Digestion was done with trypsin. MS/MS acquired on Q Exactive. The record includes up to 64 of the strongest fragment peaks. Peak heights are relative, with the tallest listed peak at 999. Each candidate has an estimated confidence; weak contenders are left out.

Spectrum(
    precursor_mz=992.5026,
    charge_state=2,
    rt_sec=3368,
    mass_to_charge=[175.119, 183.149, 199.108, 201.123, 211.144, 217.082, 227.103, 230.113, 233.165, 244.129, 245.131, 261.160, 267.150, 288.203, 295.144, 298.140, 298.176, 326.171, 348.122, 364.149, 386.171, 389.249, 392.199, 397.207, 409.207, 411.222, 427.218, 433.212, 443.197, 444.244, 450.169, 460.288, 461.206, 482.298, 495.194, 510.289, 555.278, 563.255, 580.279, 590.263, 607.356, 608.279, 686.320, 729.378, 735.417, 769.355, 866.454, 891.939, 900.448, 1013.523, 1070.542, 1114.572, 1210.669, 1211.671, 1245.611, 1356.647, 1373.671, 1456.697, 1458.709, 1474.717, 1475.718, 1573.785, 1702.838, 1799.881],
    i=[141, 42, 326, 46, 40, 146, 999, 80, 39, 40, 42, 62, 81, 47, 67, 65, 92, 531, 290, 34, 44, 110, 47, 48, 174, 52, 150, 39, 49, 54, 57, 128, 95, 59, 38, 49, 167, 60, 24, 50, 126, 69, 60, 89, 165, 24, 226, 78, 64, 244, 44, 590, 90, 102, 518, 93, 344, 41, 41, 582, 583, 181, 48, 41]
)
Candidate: unassigned
Measured neutral mass: 1982.991 Da